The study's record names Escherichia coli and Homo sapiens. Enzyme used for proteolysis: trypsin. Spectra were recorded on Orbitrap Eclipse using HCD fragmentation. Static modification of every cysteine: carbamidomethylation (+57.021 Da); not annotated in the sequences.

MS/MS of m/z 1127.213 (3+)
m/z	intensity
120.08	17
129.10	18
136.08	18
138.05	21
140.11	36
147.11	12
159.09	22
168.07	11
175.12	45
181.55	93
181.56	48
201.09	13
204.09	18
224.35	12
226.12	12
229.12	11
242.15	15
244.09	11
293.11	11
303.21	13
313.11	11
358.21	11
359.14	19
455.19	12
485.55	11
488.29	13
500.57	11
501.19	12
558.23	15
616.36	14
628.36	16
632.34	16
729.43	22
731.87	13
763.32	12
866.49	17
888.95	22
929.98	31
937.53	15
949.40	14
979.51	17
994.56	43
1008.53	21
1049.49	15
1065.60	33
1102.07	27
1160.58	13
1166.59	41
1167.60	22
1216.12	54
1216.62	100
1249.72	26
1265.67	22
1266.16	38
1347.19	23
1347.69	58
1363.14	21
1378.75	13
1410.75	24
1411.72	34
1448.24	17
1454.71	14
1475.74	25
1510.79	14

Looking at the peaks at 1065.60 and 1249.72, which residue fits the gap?
The difference is 184.12, which corresponds to lysine (K) with propionylation, residue mass 184.12.

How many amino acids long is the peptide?
The peptide has 32 residues.

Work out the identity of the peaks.
175.12 (y1), 303.21 (y2), 488.29 (y5), 616.36 (y6), 729.43 (y7), 866.49 (y8), 937.53 (y9), 994.56 (y10), 1065.60 (y11), 1249.72 (y12), 1378.75 (y13), 929.98 (y17²⁺), 979.51 (y18²⁺), 1102.07 (y21²⁺), 1166.59 (y22²⁺), 1216.12 (y23²⁺), 1265.67 (y24²⁺), 1347.19 (y25²⁺), 1411.72 (y26²⁺), 1475.74 (y28²⁺), 359.14 (b3), 558.23 (b6), 949.40 (b9), 201.09 (internal-AE), 229.12 (internal-VE), 242.15 (internal-LQ), 244.09 (internal-GDA), 293.11 (internal-EY), 120.08 (F immonium), 136.08 (Y immonium), 159.09 (W immonium), 1216.62 (y23²⁺+i), 1266.16 (y24²⁺+i), 1347.69 (y25²⁺+i)

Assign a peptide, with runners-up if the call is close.
WGDAGAEYVVESTGVFTTMEK[Propionyl]AGAHLQGGAKR
Estimated confidence: very likely
Competing matches: none in contention